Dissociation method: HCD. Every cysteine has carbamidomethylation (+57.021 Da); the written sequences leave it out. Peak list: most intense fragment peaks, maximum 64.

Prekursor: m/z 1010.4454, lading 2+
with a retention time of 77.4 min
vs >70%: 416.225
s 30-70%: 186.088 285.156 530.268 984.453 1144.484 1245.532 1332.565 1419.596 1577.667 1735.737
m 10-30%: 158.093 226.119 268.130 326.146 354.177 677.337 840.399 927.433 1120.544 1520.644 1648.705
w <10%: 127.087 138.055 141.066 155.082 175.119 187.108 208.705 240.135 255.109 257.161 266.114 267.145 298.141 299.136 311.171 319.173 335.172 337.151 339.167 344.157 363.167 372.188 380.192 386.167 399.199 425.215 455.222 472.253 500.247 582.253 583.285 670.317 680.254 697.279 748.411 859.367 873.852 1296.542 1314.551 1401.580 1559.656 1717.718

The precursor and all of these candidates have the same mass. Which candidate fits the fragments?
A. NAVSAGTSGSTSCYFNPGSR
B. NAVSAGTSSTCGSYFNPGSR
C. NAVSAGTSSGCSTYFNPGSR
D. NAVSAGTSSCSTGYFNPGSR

NAVSAGTSSTCGSYFNPGSR, labeled B.

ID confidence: 99%
Fragment matches: 127.087 int(PG-CO), 155.082 int(PG), 158.093 a2+, 175.119 y1+, 186.088 b2+, 187.108 int(VS), 257.161 a3+, 267.145 b3-H2O+, 268.130 b3-NH3+, 285.156 b3+, 319.173 y3+, 354.177 b4-H2O+, 372.188 b4+, 399.199 y4-NH3+, 416.225 y4+, 425.215 b5-H2O+, 472.253 a6+, 500.247 b6+, 530.268 y5+, 583.285 b7-H2O+, 670.317 b8-H2O+, 677.337 y6+, 840.399 y7+, 927.433 y8+, 984.453 y9+, 1144.484 y10+, 1245.532 y11+, 1314.551 y12-H2O+, 1332.565 y12+, 1401.580 y13-H2O+, 1419.596 y13+, 1520.644 y14+, 1559.656 y15-H2O+, 1577.667 y15+, 1648.705 y16+, 1717.718 y17-H2O+, 1735.737 y17+